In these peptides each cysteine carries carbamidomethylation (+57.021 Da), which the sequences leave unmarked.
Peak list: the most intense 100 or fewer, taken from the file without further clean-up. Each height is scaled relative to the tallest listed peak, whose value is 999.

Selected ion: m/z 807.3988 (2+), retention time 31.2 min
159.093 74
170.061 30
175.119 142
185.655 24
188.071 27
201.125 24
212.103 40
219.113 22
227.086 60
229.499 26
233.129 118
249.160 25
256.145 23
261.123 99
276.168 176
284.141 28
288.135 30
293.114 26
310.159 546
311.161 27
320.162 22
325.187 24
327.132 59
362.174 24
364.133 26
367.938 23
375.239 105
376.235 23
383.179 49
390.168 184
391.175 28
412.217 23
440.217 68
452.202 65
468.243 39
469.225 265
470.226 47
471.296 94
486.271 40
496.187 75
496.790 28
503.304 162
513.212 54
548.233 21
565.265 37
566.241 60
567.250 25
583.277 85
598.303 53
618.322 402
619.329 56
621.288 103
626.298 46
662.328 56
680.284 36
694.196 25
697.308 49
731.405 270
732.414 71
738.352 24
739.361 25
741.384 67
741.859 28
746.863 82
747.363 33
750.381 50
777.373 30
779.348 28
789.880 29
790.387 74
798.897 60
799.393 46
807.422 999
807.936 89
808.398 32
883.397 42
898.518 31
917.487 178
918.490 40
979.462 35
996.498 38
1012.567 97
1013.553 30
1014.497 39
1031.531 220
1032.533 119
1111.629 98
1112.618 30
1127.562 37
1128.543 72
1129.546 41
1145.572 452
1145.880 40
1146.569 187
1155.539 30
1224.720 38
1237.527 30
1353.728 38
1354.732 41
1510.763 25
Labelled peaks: 159.093: immonium W, 175.119: y1, 201.125: internal VT, 276.168: y2, 375.239: y3, 452.202: b2-17, 469.225: b2, 470.226: b2 isotope, 486.271: y4-17, 503.304: y4, 565.265: b3-18, 566.241: b3-17, 583.277: b3, 618.322: y5, 619.329: y5 isotope, 680.284: b4-17, 697.308: b4, 731.405: y6, 732.414: y6 isotope, 741.384: y10-18^2+, 741.859: y10-17^2+, 750.381: y10^2+, 798.897: precursor-17^2+, 799.393: precursor-17^2+ isotope, 883.397: b5, 917.487: y7, 918.490: y7 isotope, 979.462: b6-17, 1014.497: y8-17, 1031.531: y8, 1032.533: y8 isotope, 1127.562: y9-18, 1128.543: y9-17, 1129.546: y9-17 isotope, 1145.572: y9, 1146.569: y9 isotope
ID: NK[Biotin]NNWIDQVTR
Reliability: high
Formula: C69H108N22O21S; Monoisotopic mass: 1612.7780 Da; Explained intensity: 47%; Cleavages seen: 10 of 10; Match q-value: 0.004

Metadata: Experimental condition: organism: Plasmodium falciparum; strain: NF54; extract: streptavidin pull-down of biotinylated proteins; method: nanoLC-MS/MS Orbitrap Exploris 480 DDA positive mode. enzyme=trypsin. The data were collected using HCD fragmentation.